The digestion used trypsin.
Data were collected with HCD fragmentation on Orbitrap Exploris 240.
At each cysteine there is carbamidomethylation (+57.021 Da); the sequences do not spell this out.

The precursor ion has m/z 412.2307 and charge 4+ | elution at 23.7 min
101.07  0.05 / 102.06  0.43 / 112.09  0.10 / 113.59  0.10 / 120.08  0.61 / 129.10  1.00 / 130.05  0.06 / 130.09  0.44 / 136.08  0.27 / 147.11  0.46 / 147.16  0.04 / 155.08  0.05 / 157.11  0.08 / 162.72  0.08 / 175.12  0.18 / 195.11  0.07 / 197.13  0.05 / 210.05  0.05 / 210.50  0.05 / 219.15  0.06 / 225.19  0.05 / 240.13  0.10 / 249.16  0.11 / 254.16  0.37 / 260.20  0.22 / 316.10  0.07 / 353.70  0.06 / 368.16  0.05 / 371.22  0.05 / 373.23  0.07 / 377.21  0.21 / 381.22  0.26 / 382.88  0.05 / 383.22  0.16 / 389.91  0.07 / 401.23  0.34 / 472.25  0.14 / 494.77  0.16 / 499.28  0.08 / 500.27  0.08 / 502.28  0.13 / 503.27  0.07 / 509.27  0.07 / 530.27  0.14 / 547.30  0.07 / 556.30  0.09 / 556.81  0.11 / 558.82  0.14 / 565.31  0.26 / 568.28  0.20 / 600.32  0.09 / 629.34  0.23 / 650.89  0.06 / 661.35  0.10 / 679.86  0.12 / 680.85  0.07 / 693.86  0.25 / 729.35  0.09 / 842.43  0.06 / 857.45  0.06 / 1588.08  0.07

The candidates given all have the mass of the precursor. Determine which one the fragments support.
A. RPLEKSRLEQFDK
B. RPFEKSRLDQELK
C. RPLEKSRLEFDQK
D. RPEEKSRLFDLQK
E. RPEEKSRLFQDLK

RPFEKSRLDQELK, candidate B. The b and y ion matches total 2 for A, 11 for B, 2 for C, 2 for D and 4 for E.

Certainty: 0.99
Peak labels: 147.11 (y1), 260.20 (y2), 494.77 (y8^2), 558.82 (y9^2), 254.16 (b2), 401.23 (b3), 530.27 (b4), 565.31 (b9^2), 377.21 (b9^3), 629.34 (b10^2), 693.86 (b11^2), 129.10 (y1-18), 130.09 (y1-17), 499.28 (y4-18), 500.27 (y4-17), 383.22 (b3-18), 556.30 (b9-18^2), 373.23 (a3), 502.28 (a4), 472.25 (int(SRLD)), 101.07 (imm(Q)), 102.06 (imm(E)), 112.09 (imm(R-17)), 120.08 (imm(F)), 556.81 (b9-18^2+i)